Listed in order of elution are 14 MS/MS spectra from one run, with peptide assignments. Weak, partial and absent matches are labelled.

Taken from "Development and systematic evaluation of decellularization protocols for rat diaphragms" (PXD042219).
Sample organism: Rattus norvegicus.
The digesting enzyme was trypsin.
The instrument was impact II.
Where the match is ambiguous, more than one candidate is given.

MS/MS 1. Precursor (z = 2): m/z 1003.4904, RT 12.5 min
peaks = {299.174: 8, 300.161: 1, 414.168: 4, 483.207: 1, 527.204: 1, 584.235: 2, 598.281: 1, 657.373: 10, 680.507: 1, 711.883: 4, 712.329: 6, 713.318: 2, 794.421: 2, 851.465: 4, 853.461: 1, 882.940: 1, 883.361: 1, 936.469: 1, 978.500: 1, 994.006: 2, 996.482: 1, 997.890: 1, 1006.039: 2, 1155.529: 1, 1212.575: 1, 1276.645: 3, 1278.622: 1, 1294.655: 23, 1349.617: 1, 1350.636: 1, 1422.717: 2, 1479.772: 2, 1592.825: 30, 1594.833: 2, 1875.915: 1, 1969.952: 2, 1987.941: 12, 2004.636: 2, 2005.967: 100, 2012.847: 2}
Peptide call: unknown

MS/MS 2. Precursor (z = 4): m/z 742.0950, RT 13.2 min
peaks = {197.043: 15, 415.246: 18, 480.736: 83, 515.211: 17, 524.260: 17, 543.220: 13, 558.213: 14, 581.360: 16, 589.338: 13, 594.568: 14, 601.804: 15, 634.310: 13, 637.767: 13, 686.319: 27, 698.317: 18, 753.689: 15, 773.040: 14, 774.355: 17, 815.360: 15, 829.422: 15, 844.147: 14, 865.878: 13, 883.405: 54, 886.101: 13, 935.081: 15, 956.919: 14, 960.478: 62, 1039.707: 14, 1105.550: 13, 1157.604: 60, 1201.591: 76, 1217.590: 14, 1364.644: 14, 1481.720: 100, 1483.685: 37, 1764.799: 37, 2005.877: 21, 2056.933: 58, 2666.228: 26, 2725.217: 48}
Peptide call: unassigned

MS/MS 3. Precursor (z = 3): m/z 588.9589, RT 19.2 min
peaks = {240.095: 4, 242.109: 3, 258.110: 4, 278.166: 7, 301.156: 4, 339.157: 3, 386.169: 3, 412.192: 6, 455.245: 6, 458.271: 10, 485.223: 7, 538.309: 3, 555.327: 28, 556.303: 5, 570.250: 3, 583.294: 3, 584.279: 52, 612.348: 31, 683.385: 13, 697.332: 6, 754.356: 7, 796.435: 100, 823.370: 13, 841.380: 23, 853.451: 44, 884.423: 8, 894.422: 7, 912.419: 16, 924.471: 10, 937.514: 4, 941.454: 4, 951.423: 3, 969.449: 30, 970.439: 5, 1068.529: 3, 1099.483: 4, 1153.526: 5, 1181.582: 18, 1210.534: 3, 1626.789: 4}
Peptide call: RGSPGEP(+15.99)GSAGP(+15.99)AGPP(+15.99)GLR, medium
Assignments:
258.110 internal P(+15.99)GS
278.166 y5++
301.156 b3
386.169 internal P(+15.99)GSAG
412.192 b9-H2O++
455.245 b5
458.271 y4
485.223 b11++
538.309 y5-NH3
555.327 y5
583.294 p-NH3+++
584.279 b6
612.348 y6
683.385 y7
697.332 b7
754.356 b8
796.435 y8
823.370 b9-H2O
841.380 b9
853.451 y9
884.423 a10
894.422 b10-H2O
912.419 b10
951.423 b11-H2O
969.449 b11
1068.529 y12
1153.526 b13
1181.582 y13
1210.534 b14

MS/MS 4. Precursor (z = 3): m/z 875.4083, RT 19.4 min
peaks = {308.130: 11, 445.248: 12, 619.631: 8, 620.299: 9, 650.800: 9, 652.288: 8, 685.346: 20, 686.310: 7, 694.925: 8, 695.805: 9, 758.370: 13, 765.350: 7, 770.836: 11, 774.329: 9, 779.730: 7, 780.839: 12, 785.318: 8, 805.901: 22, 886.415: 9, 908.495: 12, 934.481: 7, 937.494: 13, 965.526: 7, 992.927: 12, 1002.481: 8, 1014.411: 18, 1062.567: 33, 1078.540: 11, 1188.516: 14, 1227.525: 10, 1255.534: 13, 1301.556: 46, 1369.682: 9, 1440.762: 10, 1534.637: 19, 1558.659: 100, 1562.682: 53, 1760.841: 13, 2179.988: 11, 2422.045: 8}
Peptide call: GDRGENGSP(+15.99)GAP(+15.99)GAP(+15.99)GHPGPP(+15.99)GPVGPSGK, very low
Assignments:
445.248 y5
620.299 y14-NH3++
685.346 y15++
805.901 y18++
908.495 y10
1014.411 b11
1062.567 y12
1255.534 b14
1369.682 y15
1562.682 b17
2179.988 b24

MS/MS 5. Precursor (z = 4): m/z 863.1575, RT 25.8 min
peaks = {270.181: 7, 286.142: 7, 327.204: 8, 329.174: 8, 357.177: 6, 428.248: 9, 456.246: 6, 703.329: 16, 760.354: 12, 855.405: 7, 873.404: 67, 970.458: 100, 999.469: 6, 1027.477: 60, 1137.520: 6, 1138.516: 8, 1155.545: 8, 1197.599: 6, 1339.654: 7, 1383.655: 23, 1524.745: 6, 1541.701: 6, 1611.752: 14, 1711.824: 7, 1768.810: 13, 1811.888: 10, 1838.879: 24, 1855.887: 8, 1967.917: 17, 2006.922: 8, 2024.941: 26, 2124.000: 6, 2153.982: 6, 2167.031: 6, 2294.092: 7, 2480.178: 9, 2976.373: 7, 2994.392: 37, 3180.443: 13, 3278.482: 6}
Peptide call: GLVGEP(+15.99)GPAGSKGETGNKGEP(+15.99)GSAGAQGPP(+15.99)GPSGEEGK, very low
Assignments:
270.181 b3
286.142 internal VGE
327.204 b4
456.246 b5
703.329 y7
760.354 y8
855.405 y9-H2O
873.404 y9
970.458 y10
1027.477 y11
1137.520 y12-H2O
1138.516 y12-NH3
1155.545 y12
1524.745 b17
1611.752 y18
1838.879 b20
2167.031 b24
2480.178 b28
2976.373 y33-H2O
2994.392 y33
3180.443 y35

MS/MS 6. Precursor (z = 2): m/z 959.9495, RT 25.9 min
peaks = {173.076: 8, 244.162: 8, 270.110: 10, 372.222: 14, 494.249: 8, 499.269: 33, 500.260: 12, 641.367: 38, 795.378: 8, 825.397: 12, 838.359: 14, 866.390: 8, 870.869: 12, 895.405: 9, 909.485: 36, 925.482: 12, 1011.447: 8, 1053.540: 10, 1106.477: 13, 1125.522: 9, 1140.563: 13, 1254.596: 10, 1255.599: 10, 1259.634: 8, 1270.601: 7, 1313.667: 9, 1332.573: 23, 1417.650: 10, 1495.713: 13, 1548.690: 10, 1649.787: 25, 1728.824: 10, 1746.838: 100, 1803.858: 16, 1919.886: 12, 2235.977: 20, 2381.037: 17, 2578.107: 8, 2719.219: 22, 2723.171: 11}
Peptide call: DGPPGP(+15.99)AGNSGSPGNP(+15.99)GVAGPK, low; else DGPP(+15.99)GPAGNSGSPGNP(+15.99)GVAGPK, very low
Too few site-determining ions to place the modification firmly.
Assignments, taking the likeliest candidate:
244.162 y2
270.110 b3
372.222 y4
641.367 y7
825.397 y19++
909.485 y10
1053.540 y12
1140.563 y13
1254.596 y14
1255.599 y14 iso1
1495.713 y17
1649.787 y19
1728.824 y20-H2O
1746.838 y20
1803.858 y21

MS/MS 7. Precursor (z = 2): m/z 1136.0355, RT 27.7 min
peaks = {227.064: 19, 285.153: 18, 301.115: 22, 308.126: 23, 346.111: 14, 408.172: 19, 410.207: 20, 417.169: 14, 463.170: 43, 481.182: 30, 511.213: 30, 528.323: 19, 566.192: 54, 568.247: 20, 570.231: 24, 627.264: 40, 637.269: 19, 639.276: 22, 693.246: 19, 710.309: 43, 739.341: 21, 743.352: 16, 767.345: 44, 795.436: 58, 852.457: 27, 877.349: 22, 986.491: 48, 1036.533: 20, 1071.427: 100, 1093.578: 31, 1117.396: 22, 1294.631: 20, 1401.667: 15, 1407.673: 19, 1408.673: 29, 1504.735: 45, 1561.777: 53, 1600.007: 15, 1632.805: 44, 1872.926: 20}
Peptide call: GEGGPP(+15.99)GAAGPP(+15.99)GGSGP(+15.99)AGPP(+15.99)GPQGVK, medium
Assignments:
301.115 b4
410.207 internal PP(+15.99)GAA
511.213 b6
528.323 y5
568.247 b7
639.276 b8
710.309 b9
739.341 a10
767.345 b10
795.436 y8
852.457 y9
1036.533 y11
1093.578 y12
1294.631 y15
1407.673 y16
1408.673 y16 iso1
1504.735 y17
1561.777 y18
1632.805 y19

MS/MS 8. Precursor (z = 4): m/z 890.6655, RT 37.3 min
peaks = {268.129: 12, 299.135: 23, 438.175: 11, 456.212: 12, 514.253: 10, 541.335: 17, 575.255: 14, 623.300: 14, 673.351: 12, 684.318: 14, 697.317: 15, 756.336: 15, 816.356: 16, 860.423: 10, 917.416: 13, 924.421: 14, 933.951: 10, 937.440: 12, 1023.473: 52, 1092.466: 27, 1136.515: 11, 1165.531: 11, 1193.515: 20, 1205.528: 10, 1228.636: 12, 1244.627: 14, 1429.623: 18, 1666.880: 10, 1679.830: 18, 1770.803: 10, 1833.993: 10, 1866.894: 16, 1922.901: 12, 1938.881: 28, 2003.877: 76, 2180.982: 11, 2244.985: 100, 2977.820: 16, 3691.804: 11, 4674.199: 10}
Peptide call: GAP(+15.99)GDRGEP(+15.99)GPP(+15.99)GPAGFAGPP(+15.99)GADGQP(+15.99)GAKGEPGDTGVK, very low
Assignments:
299.135 b4
673.351 y7
756.336 b8
933.951 y20++
1023.473 b11
1136.515 b12
1165.531 a13
1193.515 b13
1228.636 y13
1866.894 y20
2180.982 y24-H2O

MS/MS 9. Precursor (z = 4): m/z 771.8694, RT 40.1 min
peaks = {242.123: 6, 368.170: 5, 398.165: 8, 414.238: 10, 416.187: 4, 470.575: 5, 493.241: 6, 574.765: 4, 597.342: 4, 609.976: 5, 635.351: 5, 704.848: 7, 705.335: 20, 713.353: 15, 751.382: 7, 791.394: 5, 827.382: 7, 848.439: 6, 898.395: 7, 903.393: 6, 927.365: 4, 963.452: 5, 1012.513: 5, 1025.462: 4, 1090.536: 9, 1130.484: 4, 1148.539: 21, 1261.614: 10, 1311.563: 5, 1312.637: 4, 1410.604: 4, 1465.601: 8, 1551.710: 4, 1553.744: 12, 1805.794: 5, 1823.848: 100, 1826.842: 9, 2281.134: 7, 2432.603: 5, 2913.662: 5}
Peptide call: GDAGPP(+15.99)GPQGLQGIP(+15.99)GTSGPP(+15.99)GENGKP(+15.99)GEP(+15.99)GPK, very low
Assignments:
398.165 b5
414.238 y4
493.241 internal PP(+15.99)GPQ
704.848 y14++
713.353 y7
827.382 y17++
963.452 b11
1012.513 y10
1148.539 b13
1261.614 b14
1805.794 y19-H2O
1823.848 y19

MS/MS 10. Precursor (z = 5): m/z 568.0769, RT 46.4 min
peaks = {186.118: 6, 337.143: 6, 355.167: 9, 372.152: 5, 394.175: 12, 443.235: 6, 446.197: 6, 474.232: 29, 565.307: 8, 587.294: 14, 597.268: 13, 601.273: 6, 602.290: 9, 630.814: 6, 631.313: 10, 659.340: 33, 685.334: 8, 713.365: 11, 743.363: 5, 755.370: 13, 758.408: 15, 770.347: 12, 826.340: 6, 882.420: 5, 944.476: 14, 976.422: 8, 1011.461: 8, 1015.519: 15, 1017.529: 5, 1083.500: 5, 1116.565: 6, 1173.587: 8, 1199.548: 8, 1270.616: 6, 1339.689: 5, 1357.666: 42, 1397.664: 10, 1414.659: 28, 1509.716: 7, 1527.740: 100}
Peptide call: GEQGPAGPP(+15.99)GFQGLP(+15.99)GPSGTAGEVGKP(+15.99)GER, very low
Assignments:
372.152 b4
474.232 y4
587.294 y12++
597.268 b7
630.814 y13++
659.340 y6
755.370 y16-H2O++
758.408 y7
944.476 y9
1011.461 b11
1015.519 y10
1116.565 y11
1173.587 y12
1357.666 y14
1397.664 y15-NH3
1509.716 y16-H2O
1527.740 y16

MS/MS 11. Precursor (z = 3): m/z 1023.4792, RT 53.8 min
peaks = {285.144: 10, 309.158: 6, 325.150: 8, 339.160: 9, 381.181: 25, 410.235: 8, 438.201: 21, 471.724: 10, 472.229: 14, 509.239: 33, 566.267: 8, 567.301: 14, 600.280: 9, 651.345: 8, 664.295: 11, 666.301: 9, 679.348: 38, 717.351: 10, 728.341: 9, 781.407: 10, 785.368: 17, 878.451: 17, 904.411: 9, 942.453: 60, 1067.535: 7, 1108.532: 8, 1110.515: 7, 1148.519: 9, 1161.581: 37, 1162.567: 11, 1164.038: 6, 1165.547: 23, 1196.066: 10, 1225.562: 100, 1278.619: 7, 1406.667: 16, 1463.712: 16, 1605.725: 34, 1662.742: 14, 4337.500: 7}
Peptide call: GLP(+15.99)GPP(+15.99)GAP(+15.99)GPQGFQGPPGEPGEPGASGPM(+15.99)GPR, very low; else GLP(+15.99)GP(+15.99)PGAP(+15.99)GPQGFQGPPGEPGEP(+15.99)GASGPMGPR, very low
Too few site-determining ions to place the modification firmly.
Assignments, taking the likeliest candidate:
309.158 internal GPPG
325.150 internal GPP(+15.99)G
438.201 internal P(+15.99)GPP(+15.99)G
471.724 y10++
509.239 internal P(+15.99)GPP(+15.99)GA
600.280 internal P(+15.99)GPQGF
651.345 a8
679.348 b8
878.451 y10-CH4SO
942.453 y10
1110.515 y23++
1225.562 y13
1278.619 b14
1406.667 b15
1463.712 b16
1605.725 y17
1662.742 y18

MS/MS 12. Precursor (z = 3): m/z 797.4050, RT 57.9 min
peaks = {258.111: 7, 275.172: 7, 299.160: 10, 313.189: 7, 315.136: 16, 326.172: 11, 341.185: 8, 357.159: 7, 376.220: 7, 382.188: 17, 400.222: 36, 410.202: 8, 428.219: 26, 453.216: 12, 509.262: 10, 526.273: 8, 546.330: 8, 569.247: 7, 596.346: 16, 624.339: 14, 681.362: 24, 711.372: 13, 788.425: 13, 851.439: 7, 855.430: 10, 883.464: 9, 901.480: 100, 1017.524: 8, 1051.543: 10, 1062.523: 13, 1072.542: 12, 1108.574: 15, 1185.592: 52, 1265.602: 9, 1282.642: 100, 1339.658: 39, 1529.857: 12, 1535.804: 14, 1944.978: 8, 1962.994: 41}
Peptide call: GEAGLP(+15.99)GLSGPVGPP(+15.99)GNP(+15.99)GANGLTGAK, medium
Assignments:
258.111 b3
275.172 y3
315.136 b4
341.185 internal GLP(+15.99)G
376.220 y4
400.222 a5
410.202 b5-H2O
428.219 b5
546.330 y6
711.372 b8
788.425 y9
855.430 b10
883.464 y10-H2O
901.480 y10
1051.543 b12
1072.542 y12
1108.574 b13
1185.592 y13
1265.602 y14-NH3
1282.642 y14
1339.658 y15
1535.804 y17
1944.978 y22-H2O
1962.994 y22

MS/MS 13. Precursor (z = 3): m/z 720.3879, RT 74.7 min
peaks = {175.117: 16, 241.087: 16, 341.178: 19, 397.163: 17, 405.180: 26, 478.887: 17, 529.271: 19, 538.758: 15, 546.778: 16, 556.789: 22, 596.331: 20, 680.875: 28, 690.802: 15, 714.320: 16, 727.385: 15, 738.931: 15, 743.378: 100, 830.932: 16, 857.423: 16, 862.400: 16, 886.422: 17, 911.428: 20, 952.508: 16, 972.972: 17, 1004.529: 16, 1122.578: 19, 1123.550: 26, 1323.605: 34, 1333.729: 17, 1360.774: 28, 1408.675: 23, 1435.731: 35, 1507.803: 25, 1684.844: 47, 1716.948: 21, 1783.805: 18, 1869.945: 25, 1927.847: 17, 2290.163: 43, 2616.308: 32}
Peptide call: GLP(+15.99)GIAGALGEP(+15.99)GPLGIAGP(+15.99)P(+15.99)GAR, very low
Assignments:
175.117 y1
341.178 b4
529.271 y5
952.508 b11
1122.578 b13

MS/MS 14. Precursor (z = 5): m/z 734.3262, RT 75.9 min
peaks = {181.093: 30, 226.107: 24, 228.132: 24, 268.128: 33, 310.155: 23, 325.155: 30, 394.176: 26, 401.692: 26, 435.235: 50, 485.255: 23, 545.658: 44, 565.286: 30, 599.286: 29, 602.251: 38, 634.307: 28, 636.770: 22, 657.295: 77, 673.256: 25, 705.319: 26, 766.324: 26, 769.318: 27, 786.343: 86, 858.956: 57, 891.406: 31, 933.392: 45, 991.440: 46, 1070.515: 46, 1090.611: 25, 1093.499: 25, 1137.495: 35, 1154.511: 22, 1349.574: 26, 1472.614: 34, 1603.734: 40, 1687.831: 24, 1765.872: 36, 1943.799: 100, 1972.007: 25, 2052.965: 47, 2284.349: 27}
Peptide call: no confident match